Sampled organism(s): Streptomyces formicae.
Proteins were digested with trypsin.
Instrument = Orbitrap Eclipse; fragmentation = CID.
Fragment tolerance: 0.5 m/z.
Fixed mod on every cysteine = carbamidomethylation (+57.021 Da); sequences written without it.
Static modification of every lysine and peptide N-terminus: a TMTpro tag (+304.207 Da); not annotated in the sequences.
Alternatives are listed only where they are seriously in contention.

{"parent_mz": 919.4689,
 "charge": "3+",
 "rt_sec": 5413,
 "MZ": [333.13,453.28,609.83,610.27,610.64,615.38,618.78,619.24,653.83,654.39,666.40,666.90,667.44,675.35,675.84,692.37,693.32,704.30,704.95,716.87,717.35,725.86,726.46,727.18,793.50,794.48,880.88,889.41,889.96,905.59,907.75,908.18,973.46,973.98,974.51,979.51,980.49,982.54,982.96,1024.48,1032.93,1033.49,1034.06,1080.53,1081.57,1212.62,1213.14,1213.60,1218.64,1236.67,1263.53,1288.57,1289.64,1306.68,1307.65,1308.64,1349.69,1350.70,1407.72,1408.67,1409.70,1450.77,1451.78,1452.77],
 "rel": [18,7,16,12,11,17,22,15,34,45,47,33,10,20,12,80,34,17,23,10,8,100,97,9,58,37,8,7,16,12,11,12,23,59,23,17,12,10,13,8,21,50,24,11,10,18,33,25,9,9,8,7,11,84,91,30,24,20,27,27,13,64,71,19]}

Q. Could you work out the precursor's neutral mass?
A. In daltons, 2755.385, from (m/z − 1.00728) × 3.

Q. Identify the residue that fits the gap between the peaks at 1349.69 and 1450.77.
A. A residue mass of 101.05, that of threonine (T), matches the observed gap of 101.08.

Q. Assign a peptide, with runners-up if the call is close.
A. ATVDTIDDTLTPETWTPYVTGR
Match confidence: 0.99

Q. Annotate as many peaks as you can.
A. 333.13 [y3]; 692.37 [y6]; 793.50 [y7]; 979.51 [y8]; 1080.53 [y9]; 1306.68 [y11]; 653.83 [y11^2]; 1407.72 [y12]; 704.30 [y12^2]; 982.96 [y17^2]; 905.59 [b6]; 453.28 [b6^2]; 1236.67 [b9]; 1349.69 [b10]; 1450.77 [b11]; 725.86 [b11^2]; 889.41 [b14^2]; 982.54 [b15^2]; 1212.62 [b19^2]; 1263.53 [b20^2]; 1288.57 [y11-18]; 1289.64 [y11-17]; 1218.64 [b9-18]; 716.87 [b11-18^2]; 973.46 [b15-18^2]; 675.35 [y6-17 or b10^2]; 1033.49 [y18^2 or b16^2]; 693.32 [y6 13C]; 794.48 [y7 13C]; 980.49 [y8 13C]; 1350.70 [b10 13C]; 1408.67 [y12 13C]; 1451.78 [b11 13C]

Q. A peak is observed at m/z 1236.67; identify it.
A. m/z 1236.67 is assigned as b9, that is, the first 9 residues (ATVDTIDDT), charge 1+.